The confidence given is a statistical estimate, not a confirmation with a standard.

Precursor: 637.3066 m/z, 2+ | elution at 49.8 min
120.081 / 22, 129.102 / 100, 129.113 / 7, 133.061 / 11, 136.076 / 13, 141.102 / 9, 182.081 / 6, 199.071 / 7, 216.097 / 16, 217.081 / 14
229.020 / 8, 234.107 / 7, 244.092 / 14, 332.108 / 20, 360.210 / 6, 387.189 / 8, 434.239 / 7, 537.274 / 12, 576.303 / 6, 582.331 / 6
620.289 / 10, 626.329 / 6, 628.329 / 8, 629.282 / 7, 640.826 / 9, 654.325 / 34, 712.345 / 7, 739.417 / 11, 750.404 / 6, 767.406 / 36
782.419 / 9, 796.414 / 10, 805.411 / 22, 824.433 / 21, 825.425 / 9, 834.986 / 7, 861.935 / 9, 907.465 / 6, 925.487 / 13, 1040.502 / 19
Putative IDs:
#1 KAFSGYLGTDQS - 0.99
Theoretical neutral mass: 1272.5986 Da
Precursor mass error: +0.0 ppm
Matched intensity: 50%
Bond coverage: 6 of 11
From protein: S-formylglutathione hydrolase (ESD, P10768)
Protein's organism: Homo sapiens
Neutral mass: 1272.599 Da
Order taken from the database: K1-S4, G5-Y6, Q11-S12
Peak labels: 120.081: immonium F, 136.076: immonium Y, 216.097: y2-H2O, 217.081: y2-NH3, 234.107: y2, 244.092: int(DQ), 332.108: y3-NH3, 387.189: int(LGTD), 434.239: b4, 620.289: y6, 626.329: a6, 654.325: b6, 739.417: a7, 767.406: b7, 824.433: b8, 907.465: b9-H2O, 925.487: b9, 1040.502: b10

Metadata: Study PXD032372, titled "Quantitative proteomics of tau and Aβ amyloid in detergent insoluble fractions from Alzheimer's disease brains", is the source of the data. The sample originates from Homo sapiens. 1% sarkosyl extraction of frontal cortex, 100,000g pellet, trypsin or Lys-N digestion, stable isotope labelled standards, label-free LC-MS/MS on Orbitrap. Proteolysis: Lys-N. Spectra from Orbitrap Eclipse, fragmentation method HCD.